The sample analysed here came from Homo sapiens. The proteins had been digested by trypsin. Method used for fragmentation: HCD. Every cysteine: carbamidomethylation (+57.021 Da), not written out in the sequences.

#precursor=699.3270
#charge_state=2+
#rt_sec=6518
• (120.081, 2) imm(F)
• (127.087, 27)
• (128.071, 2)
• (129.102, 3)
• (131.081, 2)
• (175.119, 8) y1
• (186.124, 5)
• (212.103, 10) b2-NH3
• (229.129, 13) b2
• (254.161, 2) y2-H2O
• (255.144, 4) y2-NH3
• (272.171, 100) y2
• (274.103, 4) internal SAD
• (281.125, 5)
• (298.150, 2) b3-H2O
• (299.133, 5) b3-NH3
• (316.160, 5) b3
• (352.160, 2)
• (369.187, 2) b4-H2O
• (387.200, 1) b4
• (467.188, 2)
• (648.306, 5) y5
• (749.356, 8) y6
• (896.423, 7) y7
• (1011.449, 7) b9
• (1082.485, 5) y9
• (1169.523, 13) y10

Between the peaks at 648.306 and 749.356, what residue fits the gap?
Measured gap 101.050 versus residue mass 101.048: a match to threonine (T).

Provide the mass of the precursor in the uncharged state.
(m/z − 1.00728) × 2 = 1396.639 Da.

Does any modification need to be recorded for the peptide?
Yes. Mods: carbamylation on the N-terminus.

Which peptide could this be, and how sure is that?
[Carbamyl]-GKSADFTNFDPR [0.99]

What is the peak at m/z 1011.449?
Identity of m/z 1011.449: b9 - the first 9 residues (GKSADFTNF), charge 1+.

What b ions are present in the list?
b2, b3, b4 and b9.